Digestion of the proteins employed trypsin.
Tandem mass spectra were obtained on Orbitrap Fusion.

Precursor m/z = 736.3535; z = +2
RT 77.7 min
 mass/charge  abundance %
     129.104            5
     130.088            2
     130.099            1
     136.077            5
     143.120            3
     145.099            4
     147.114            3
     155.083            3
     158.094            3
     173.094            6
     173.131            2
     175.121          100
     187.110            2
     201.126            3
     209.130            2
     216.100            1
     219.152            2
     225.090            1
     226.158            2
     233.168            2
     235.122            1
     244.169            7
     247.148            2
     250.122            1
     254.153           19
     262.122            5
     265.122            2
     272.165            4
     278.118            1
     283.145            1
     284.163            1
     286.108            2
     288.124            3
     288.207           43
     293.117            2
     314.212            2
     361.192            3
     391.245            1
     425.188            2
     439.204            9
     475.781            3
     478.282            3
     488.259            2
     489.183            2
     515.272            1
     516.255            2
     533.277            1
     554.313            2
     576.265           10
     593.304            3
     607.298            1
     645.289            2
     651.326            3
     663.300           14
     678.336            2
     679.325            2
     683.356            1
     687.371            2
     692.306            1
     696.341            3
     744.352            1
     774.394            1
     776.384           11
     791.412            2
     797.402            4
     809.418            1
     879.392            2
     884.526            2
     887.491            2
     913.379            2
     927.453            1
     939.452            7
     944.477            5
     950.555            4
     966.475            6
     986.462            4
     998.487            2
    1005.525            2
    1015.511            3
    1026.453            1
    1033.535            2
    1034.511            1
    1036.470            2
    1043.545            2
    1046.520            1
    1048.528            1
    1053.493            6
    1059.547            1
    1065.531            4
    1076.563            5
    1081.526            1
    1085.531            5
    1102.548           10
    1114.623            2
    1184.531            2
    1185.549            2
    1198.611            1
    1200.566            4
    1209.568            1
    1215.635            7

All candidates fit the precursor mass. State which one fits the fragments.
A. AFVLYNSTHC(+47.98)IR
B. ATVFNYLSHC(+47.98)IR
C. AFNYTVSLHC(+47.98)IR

The answer is B. Matched ions (b and y): 4 for A, 14 for B and 6 for C.

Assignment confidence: fairly confident
Identified fragments: 136.08 [imm(Y)]; 145.10 [a2+]; 155.08 [b2-H2O+]; 158.09 [y1-NH3+]; 173.09 [b2+]; 173.13 [internal TV-CO]; 175.12 [y1+]; 201.13 [internal TV]; 219.15 [internal VF-CO]; 244.17 [a3+]; 247.15 [internal VF]; 250.12 [internal NY-CO]; 254.15 [b3-H2O+]; 262.12 [internal FN]; 272.17 [b3+]; 278.12 [internal NY]; 288.21 [y2+]; 361.19 [internal VFN]; 425.19 [internal FNY]; 439.20 [y3+]; 489.18 [internal LSHC(+47.98)]; 515.27 [b5-H2O+]; 516.26 [b5-NH3+]; 533.28 [b5+]; 576.27 [y4+]; 645.29 [y5-H2O+]; 663.30 [y5+]; 678.34 [b6-H2O+]; 679.33 [b6-NH3+]; 696.34 [b6+]; 776.38 [y6+]; 791.41 [b7-H2O+]; 809.42 [b7+]; 939.45 [y7+]; 1005.53 [a9+]; 1015.51 [b9-H2O+]; 1033.54 [b9+]; 1036.47 [y8-NH3+]; 1053.49 [y8+]; 1184.53 [b10+]; 1200.57 [y9+]